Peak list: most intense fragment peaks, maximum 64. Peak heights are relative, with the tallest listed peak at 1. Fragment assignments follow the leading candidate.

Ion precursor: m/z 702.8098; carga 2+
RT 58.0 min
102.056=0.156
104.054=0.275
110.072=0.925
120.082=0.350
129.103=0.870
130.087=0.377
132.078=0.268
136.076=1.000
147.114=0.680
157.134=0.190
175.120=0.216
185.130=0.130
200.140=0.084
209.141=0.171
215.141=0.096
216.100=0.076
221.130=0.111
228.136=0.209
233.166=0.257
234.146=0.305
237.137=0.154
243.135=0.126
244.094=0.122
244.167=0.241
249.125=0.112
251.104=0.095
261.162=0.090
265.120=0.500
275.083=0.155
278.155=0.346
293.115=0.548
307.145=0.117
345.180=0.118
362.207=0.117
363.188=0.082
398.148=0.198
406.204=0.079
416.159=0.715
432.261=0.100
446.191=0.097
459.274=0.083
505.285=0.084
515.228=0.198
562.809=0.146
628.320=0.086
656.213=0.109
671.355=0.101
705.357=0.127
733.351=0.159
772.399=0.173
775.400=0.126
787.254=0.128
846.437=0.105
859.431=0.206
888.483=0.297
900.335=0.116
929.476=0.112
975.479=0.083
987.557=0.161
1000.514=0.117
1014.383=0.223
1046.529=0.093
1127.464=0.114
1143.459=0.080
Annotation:
147.11  y1 +K
278.16  y2 +M
505.29  y4 +NI
275.08  b2 +NC(cam)
656.21  b5 +EDH
787.25  b6 +M
900.34  b7 +I
1014.38  b8 +N
1127.46  b9 +I
129.10  y1-H2O
130.09  y1-NH3
102.06  Imm-E
104.05  Imm-M
110.07  Imm-H
Rank 1: NC(cam)EDHMINIMK - secure
Mods: carbamidomethylation on C2 | Elemental formula: C56H93N17O19S3 | Theoretical neutral mass: 1403.5996 Da | Bonds covered: 7 of 10
Probably co-isolated: DYHVLANNLESK/2 at m/z 701.85, with y2 234.15, y3 363.19, b3 416.16, b4 515.23, y7 775.40, y8 888.48, y9 987.56

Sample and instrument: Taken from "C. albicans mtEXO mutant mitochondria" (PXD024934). Sample origin: Candida albicans. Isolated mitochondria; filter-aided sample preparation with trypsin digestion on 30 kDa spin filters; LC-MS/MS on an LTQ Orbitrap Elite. Conditions of this sample: material: isolated mitochondria; extract: FASP trypsin digest. Enzyme: trypsin. Run on LTQ Orbitrap Elite, fragmented with HCD.